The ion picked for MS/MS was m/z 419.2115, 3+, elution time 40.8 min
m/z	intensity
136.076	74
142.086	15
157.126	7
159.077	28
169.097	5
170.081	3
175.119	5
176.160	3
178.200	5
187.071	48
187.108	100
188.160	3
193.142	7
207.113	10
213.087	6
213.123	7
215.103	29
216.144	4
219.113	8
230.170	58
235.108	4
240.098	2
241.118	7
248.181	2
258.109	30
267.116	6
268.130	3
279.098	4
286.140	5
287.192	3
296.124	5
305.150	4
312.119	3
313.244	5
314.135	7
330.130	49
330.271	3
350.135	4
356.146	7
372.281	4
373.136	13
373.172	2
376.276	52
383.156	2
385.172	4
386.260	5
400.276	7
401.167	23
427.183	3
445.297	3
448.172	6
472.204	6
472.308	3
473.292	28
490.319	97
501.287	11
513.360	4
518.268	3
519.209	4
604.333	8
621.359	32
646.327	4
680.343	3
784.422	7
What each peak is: 376.276 [y1]; 490.319 [y2]; 621.359 [y3]; 784.422 [y4]; 215.103 [b2]; 330.130 [b3]; 401.167 [b4]; 472.204 [b5]; 472.308 [y2-H2O]; 473.292 [y2-NH3]; 604.333 [y3-NH3]; 312.119 [b3-H2O]; 383.156 [b4-H2O]; 187.108 [a2]; 373.172 [a4]; 159.077 [DA-CO internal]; 187.071 [DA internal]; 207.113 [AY-CO internal]; 235.108 [AY internal]; 258.109 [DAA internal]; 286.140 [VDA internal]; 136.076 [Imm-Y]; 230.170 [intact tag]
Suggested sequence: DVDAAYMNK[+229.1629] (0.99)
Formula: C51[13C]4H87N12[15N]O18S
Theoretical neutral mass: 1254.6117 Da
Mass error: +0.7 ppm
Backbone bonds with an ion: 7 of 8
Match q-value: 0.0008
Order taken from the database: D1-V2

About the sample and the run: Origin (species): Mus musculus. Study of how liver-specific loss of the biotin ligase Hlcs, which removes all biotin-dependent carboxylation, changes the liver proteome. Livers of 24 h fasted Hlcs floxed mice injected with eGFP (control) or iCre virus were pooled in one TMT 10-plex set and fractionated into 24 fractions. Sample details: run type: fraction series; material: liver; genotype: Hlcs floxed; time: 24 h fasted; tmt mix: eGFP-injected control and iCre-injected Hlcs liver knockout; fraction: 7. Protease used: trypsin. For these measurements the instrument was Orbitrap Fusion Lumos and fragmentation was done by HCD.